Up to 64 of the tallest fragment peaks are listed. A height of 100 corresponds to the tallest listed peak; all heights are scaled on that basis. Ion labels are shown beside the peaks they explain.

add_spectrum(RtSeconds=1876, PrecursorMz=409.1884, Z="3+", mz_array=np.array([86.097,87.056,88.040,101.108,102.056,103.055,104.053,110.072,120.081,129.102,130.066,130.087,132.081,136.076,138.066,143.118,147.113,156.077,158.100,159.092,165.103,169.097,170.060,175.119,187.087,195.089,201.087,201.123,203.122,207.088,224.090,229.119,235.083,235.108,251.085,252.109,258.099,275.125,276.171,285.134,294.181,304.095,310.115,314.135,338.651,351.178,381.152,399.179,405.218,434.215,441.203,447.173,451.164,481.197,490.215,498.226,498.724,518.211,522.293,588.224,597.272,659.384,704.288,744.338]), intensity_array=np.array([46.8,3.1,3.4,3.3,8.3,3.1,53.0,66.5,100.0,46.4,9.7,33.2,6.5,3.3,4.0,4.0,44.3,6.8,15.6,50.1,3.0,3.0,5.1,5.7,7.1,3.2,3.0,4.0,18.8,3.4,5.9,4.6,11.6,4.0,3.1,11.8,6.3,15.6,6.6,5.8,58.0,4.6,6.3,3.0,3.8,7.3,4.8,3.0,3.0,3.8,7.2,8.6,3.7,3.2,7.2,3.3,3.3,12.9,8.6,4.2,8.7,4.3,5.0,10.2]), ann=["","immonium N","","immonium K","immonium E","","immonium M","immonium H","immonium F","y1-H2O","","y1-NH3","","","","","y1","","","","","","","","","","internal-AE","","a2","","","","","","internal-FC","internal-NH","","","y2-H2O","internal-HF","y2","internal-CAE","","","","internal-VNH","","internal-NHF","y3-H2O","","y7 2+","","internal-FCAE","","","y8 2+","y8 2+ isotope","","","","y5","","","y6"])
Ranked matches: {"MVNHFCAEFK": "99%"}
Modifications: none
Precursor error: +1.1 ppm
Backbone bonds with an ion: 6 of 9
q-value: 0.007

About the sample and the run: The protease used was trypsin. The spectra were recorded with HCD fragmentation.